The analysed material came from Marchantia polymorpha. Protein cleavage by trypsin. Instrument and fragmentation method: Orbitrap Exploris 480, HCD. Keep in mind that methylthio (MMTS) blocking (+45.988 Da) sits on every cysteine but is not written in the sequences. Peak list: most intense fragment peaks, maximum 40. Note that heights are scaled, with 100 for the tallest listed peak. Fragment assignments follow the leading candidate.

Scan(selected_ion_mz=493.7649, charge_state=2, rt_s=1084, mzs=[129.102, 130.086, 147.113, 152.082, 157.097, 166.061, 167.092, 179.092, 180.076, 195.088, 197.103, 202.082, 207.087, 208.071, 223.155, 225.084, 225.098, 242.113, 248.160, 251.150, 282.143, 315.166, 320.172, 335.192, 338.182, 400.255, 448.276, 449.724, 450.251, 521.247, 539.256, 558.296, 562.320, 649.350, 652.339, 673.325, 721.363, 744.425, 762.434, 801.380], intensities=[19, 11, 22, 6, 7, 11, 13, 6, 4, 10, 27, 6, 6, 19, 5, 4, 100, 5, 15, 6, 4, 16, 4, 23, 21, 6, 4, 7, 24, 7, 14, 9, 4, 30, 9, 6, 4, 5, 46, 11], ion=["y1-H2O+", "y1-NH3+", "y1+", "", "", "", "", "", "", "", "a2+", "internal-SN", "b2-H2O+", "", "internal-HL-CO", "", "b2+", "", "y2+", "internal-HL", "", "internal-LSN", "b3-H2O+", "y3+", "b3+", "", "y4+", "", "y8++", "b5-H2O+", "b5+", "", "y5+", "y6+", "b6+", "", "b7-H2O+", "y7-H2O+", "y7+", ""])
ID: SHLSNISTK (99%)
PTMs: none; Precursor mass error: -4.1 ppm; Explained intensity: 77%; Bond coverage: 8 of 8; From protein: Phosphoribulokinase (AXG93_4225s1160, A0A176WTE0); Residues: 376-384; Organism: Marchantia polymorpha; Order not fixed by the main ion series: none